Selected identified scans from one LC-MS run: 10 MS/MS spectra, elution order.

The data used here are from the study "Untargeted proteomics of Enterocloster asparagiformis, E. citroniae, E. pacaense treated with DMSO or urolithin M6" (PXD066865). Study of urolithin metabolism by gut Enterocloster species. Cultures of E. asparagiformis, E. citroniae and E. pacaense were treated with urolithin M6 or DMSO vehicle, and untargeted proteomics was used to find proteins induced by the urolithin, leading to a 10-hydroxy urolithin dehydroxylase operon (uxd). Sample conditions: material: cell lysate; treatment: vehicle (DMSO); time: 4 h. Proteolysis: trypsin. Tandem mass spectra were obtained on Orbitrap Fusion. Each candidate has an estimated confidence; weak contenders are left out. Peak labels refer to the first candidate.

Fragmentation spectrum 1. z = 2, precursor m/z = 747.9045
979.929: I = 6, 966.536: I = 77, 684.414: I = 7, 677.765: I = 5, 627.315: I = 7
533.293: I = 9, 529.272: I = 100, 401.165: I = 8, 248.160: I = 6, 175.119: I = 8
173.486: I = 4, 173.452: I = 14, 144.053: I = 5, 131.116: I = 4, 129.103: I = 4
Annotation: [(175.119, "y1"), (529.272, "y4"), (627.315, "y10(2+)"), (966.536, "b8")]
Top candidate: KIPVREQDPQER
Assignment confidence: 0.90
Competing matches: none
Calculated mass: 1493.7950 Da; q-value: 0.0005; From protein: Glutamate synthase (NADPH/NADH) small chain (gltA, A0A3E2VRQ3)

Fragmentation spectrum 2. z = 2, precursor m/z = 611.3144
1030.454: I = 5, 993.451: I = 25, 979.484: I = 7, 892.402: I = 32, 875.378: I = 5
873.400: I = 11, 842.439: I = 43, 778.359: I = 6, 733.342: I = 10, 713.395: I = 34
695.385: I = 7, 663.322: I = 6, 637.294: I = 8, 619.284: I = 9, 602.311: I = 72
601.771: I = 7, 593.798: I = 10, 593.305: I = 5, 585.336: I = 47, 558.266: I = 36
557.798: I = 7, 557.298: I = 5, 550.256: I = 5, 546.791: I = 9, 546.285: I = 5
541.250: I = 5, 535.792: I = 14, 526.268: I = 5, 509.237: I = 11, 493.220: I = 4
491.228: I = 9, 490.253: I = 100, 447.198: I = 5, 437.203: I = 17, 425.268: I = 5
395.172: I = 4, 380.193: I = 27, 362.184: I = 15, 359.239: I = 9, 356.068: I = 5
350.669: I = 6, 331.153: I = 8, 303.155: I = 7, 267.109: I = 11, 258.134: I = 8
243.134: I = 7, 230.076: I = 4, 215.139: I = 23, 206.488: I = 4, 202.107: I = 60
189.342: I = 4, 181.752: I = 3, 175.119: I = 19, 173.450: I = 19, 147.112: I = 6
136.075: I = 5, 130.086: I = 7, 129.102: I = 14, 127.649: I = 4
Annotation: [(175.119, "y1"), (215.139, "a2"), (243.134, "b2"), (267.109, "HE internal"), (359.239, "y3"), (362.184, "b3-18"), (380.193, "b3"), (490.253, "y8(2+)"), (491.228, "b4-18"), (509.237, "b4"), (546.791, "y9(2+)"), (585.336, "y5"), (602.311, "p-18(2+)"), (619.284, "b5-18"), (637.294, "b5"), (695.385, "y6-18"), (713.395, "y6"), (842.439, "y7")]
Top candidate: EIHEQPEALR
Assignment confidence: 0.99
Competing matches: none
Calculated mass: 1220.6149 Da; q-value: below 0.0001; From protein: Glutamine--fructose-6-phosphate aminotransferase [isomerizing] (glmS, A0ABV1D4V1)

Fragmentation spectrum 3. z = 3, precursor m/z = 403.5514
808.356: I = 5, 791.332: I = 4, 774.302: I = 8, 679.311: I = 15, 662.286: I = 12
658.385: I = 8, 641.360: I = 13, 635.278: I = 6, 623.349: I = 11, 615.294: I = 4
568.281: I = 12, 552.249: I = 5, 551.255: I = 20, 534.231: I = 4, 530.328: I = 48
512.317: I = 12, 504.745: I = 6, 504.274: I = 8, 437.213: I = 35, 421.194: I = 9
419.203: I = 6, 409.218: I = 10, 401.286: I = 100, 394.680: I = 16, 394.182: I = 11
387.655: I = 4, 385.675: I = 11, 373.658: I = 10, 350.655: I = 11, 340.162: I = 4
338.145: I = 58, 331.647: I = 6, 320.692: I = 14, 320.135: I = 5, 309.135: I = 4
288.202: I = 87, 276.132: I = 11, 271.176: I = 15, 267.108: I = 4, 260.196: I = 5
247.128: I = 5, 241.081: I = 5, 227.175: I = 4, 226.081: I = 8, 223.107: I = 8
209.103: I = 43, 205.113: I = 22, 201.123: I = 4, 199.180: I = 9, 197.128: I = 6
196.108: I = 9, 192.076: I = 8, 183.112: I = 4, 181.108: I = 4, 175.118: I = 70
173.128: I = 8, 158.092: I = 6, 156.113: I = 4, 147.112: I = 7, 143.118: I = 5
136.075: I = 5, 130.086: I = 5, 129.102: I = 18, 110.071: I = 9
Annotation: [(110.071, "immonium H"), (158.092, "y1-17"), (175.118, "y1"), (181.108, "a2"), (199.180, "II-28 internal"), (209.103, "b2"), (227.175, "II internal"), (267.108, "HE internal"), (271.176, "y2-17"), (276.132, "b5(2+)"), (288.202, "y2"), (320.135, "b3-18"), (320.692, "y5-18(2+)"), (331.647, "b6-17(2+)"), (338.145, "b3"), (340.162, "b6(2+)"), (401.286, "y3"), (409.218, "a4"), (419.203, "b4-18"), (437.213, "b4"), (512.317, "y4-18"), (530.328, "y4"), (534.231, "b5-17"), (551.255, "b5"), (641.360, "y5-17"), (658.385, "y5"), (662.286, "b6-17"), (679.311, "b6"), (791.332, "b7-17"), (808.356, "b7")]
Top candidate: AHEVNQEIIR
Assignment confidence: 0.99
Competing matches: none
Calculated mass: 1207.6309 Da; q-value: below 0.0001

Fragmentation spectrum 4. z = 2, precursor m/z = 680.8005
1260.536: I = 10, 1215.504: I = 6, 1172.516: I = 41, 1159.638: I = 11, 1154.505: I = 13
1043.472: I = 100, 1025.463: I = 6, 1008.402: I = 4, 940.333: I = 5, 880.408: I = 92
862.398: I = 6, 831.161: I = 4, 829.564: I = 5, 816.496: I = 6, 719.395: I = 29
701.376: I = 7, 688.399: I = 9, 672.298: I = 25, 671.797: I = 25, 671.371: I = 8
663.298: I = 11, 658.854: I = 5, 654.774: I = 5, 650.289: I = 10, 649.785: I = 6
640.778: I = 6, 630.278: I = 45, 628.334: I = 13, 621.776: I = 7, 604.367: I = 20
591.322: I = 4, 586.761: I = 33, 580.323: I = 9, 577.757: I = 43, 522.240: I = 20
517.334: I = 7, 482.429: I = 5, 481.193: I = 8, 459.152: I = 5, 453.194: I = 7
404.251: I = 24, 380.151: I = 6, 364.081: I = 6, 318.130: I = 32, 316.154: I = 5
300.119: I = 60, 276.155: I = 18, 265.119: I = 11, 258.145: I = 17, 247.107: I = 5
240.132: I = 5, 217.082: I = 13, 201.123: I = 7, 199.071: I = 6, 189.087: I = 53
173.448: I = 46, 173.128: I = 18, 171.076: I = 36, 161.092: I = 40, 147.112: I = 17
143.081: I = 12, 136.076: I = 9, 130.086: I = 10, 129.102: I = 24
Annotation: [(129.102, "y1-18"), (130.086, "y1-17"), (136.076, "immonium Y"), (147.112, "y1"), (161.092, "a2"), (171.076, "b2-18"), (173.128, "SL-28 internal"), (189.087, "b2"), (199.071, "SE-18 internal"), (201.123, "SL internal"), (217.082, "SE internal"), (258.145, "y2-18"), (276.155, "y2"), (300.119, "b3-18"), (318.130, "b3"), (364.081, "C[+58.0055]DS internal"), (404.251, "y3"), (481.193, "b4"), (517.334, "y4"), (522.240, "y8(2+)"), (577.757, "y9-18(2+)"), (586.761, "y9(2+)"), (604.367, "y5"), (630.278, "y10(2+)"), (671.797, "p-18(2+)"), (672.298, "p-18(2+) iso1"), (719.395, "y6"), (862.398, "y7-18"), (880.408, "y7"), (1025.463, "y8-18"), (1043.472, "y8"), (1154.505, "y9-18"), (1172.516, "y9")]
Top candidate: TSEYC[+58.0055]DSLKEK
Assignment confidence: 0.90
Competing matches: none
From protein: Glycerol kinase (glpK, A0ABV2FY30)

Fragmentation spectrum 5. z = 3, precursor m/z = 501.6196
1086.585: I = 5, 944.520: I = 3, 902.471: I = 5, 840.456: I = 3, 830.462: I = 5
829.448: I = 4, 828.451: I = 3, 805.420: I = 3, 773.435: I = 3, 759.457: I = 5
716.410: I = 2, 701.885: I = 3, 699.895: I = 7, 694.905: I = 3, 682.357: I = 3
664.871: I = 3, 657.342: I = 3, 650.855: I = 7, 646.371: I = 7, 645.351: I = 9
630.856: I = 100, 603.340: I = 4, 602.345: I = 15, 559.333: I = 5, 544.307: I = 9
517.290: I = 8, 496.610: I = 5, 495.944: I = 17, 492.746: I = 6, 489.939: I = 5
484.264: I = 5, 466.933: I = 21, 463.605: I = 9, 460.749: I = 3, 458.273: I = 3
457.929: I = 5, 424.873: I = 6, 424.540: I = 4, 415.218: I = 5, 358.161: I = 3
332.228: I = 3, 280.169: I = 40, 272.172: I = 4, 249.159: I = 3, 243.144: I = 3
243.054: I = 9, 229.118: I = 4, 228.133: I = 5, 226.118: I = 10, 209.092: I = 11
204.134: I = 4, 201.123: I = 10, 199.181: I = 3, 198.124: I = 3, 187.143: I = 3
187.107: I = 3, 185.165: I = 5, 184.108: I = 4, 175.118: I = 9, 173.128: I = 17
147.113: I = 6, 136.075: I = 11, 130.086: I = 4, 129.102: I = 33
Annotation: [(175.118, "y1"), (201.123, "DL-28 internal"), (226.118, "b2-17"), (228.133, "GGI internal"), (229.118, "DL internal"), (243.144, "b2"), (272.172, "a3"), (280.169, "y4(2+)"), (460.749, "y7(2+)"), (463.605, "y12(3+)"), (495.944, "p-17(3+)"), (517.290, "y8(2+)"), (559.333, "y4"), (602.345, "y10(2+)"), (630.856, "y11(2+)"), (664.871, "b12(2+)"), (694.905, "y12(2+)"), (773.435, "y6"), (902.471, "y7-18"), (944.520, "b9")]
Top candidate: NKGGIIFVDLRDR
Assignment confidence: 0.99
Competing matches: none
Calculated mass: 1501.8365 Da; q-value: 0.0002

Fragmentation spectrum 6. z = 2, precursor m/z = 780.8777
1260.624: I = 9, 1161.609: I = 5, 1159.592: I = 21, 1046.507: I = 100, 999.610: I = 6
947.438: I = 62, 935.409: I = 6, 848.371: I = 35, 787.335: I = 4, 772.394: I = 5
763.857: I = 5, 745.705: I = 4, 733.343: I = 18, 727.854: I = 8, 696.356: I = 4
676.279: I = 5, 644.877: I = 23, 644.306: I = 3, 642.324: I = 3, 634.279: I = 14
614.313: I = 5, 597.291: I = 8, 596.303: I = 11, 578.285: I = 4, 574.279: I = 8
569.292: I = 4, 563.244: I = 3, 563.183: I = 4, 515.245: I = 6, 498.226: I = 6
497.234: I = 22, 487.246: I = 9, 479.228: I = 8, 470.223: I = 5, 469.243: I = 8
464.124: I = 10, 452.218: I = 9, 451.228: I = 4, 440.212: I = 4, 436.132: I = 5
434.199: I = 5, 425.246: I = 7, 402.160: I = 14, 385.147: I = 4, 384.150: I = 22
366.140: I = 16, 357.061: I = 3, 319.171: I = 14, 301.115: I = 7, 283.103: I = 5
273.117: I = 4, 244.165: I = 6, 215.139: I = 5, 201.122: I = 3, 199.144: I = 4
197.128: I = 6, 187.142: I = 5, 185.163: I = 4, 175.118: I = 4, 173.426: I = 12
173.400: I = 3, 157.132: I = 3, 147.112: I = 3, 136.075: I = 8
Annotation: [(175.118, "y1"), (187.142, "TI-28 internal"), (197.128, "TI-18 internal"), (199.144, "VV internal"), (215.139, "TI internal"), (273.117, "a3"), (283.103, "b3-18"), (301.115, "b3"), (319.171, "y3"), (384.150, "b4-18"), (402.160, "b4"), (434.199, "y4"), (487.246, "a5"), (497.234, "b5-18"), (515.245, "b5"), (563.244, "y5"), (596.303, "b6-18"), (597.291, "b6-17"), (614.313, "b6"), (634.279, "y6"), (696.356, "b7-17"), (733.343, "y7"), (848.371, "y8"), (947.438, "y9"), (1046.507, "y10"), (1159.592, "y11")]
Top candidate: EGNTIVVDVAEDGSR
Assignment confidence: 0.99
Competing matches: none
Calculated mass: 1559.7427 Da; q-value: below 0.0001; From protein: Chaperone protein ClpB (clpB, A0A3E2VEA8)

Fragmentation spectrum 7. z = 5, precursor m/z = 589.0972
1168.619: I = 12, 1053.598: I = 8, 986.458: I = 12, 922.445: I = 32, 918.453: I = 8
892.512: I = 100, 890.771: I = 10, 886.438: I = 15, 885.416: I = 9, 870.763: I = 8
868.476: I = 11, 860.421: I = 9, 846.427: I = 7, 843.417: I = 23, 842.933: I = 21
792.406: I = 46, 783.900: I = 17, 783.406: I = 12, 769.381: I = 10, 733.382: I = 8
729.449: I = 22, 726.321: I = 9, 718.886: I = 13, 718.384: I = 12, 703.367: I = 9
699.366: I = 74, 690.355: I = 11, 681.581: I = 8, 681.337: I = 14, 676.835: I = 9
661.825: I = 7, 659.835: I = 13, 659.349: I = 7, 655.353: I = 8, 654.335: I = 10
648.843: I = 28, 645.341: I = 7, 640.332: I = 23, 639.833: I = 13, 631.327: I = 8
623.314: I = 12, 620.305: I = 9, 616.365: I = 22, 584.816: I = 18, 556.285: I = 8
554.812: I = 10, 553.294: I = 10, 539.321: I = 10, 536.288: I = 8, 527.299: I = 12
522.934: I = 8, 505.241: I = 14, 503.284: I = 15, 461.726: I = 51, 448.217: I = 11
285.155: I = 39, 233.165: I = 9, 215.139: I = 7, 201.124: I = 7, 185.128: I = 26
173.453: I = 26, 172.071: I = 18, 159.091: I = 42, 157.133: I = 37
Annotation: [(157.133, "a2"), (159.091, "immonium W"), (185.128, "b2"), (215.139, "TL internal"), (527.299, "y9(2+)"), (539.321, "y4"), (553.294, "b6-18"), (584.816, "y10(2+)"), (620.305, "b12-18(2+)"), (639.833, "y11-18(2+)"), (640.332, "y11-17(2+)"), (648.843, "y11(2+)"), (654.335, "y5"), (690.355, "b7-18"), (699.366, "y12(2+)"), (783.406, "y13-18(2+)"), (783.900, "y13-17(2+)"), (792.406, "y13(2+)"), (842.933, "y14(2+)"), (868.476, "y7"), (886.438, "y15(2+)"), (890.771, "y23(3+)"), (1053.598, "y9"), (1168.619, "y10")]
Top candidate: LASGELHVFDTSTWTQDGKTLDTYKK
Assignment confidence: 0.90
Competing matches: none
Calculated mass: 2940.4505 Da; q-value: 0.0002; From protein: BMP family ABC transporter substrate-binding protein (ABID13_003432, A0AA41FG62)

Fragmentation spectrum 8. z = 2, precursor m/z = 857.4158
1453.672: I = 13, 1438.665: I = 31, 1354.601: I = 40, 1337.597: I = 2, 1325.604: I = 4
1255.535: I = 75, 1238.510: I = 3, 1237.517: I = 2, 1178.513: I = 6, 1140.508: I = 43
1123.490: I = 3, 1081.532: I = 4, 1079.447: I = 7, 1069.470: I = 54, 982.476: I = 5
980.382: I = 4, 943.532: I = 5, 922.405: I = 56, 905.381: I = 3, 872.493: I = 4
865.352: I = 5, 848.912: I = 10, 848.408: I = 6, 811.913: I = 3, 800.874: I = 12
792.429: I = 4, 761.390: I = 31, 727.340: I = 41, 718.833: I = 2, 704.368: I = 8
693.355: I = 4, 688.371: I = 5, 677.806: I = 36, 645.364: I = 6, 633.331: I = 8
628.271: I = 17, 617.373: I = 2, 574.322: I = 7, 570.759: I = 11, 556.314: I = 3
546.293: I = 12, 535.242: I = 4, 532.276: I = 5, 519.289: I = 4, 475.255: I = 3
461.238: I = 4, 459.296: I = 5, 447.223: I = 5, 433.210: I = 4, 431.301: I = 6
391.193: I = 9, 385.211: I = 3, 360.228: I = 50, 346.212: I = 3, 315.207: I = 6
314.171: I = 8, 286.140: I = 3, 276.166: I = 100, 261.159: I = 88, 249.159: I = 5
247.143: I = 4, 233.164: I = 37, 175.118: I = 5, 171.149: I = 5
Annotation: [(175.118, "y1"), (233.164, "a2"), (247.143, "FV internal"), (261.159, "b2"), (276.166, "y2"), (286.140, "VDA internal"), (314.171, "VVD internal"), (346.212, "FVV internal"), (360.228, "b3"), (385.211, "VVDA internal"), (391.193, "y3"), (431.301, "a4"), (433.210, "VDAF internal"), (459.296, "b4"), (461.238, "FVVD internal"), (519.289, "y4"), (535.242, "y9(2+)"), (556.314, "b5-18"), (570.759, "y10(2+)"), (574.322, "b5"), (628.271, "y11(2+)"), (633.331, "y5"), (645.364, "b6"), (677.806, "y12(2+)"), (704.368, "y6"), (718.833, "y13-17(2+)"), (727.340, "y13(2+)"), (761.390, "y7"), (792.429, "b7"), (800.874, "y14(2+)"), (848.408, "p-18(2+)"), (848.912, "p-18(2+) iso1"), (905.381, "y8-17"), (922.405, "y8"), (1069.470, "y9"), (1123.490, "y10-17"), (1140.508, "y10"), (1178.513, "b11-17"), (1237.517, "y11-18"), (1238.510, "y11-17"), (1255.535, "y11"), (1354.601, "y12"), (1438.665, "b13"), (1453.672, "y13")]
Top candidate: LFVVDAFC[+58.0055]GANKDTR
Assignment confidence: 0.90
Competing matches: none

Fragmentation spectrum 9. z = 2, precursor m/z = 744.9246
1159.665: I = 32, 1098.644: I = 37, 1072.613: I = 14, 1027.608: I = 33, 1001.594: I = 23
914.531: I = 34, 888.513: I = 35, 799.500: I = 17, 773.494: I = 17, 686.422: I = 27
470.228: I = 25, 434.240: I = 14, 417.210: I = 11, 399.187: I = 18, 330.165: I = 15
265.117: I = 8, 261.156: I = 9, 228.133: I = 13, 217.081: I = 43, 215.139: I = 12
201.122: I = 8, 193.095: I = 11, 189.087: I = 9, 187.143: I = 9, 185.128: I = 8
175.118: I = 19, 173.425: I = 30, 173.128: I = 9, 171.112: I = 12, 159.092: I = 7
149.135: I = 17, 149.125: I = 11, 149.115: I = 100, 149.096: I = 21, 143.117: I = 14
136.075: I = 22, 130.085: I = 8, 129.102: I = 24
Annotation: [(136.075, "immonium Y"), (143.117, "a2"), (171.112, "b2"), (175.118, "y1"), (228.133, "b3"), (686.422, "y6"), (799.500, "y7"), (914.531, "y8"), (1027.608, "y9"), (1098.644, "y10")]
Top candidate: GLGYALDLGLELVR
Assignment confidence: 0.99
Competing matches: none
Calculated mass: 1487.8348 Da; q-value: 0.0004; From protein: DJ-1 family protein (CLOSTASPAR_03029, C0D192)

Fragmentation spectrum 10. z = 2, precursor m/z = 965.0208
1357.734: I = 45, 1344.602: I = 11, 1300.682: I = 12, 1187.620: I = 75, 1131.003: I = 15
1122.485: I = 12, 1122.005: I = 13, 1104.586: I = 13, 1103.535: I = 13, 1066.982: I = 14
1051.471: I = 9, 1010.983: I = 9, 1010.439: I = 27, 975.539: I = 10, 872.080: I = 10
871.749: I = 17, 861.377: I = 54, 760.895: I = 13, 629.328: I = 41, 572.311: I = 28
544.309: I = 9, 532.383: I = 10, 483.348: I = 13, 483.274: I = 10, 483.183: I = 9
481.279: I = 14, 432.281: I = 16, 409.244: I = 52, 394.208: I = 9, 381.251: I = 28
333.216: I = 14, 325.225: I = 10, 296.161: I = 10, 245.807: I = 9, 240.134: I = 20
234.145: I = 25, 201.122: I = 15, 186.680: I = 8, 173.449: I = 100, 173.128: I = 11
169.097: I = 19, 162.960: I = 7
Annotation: [(234.145, "y2"), (296.161, "b3"), (333.216, "y3"), (381.251, "a4"), (409.244, "b4"), (432.281, "y4"), (544.309, "a5"), (572.311, "b5"), (629.328, "b6"), (760.895, "y14(2+)"), (1187.620, "y11"), (1357.734, "y13")]
Top candidate: [Gln->pyro-Glu]-QALLYGIGDQQLDVVVSK
Assignment confidence: 0.90
Competing matches: none
Calculated mass: 1928.0255 Da; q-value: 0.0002; From protein: Elongation factor G (WMQ36_20370, A0ABV1DAC9)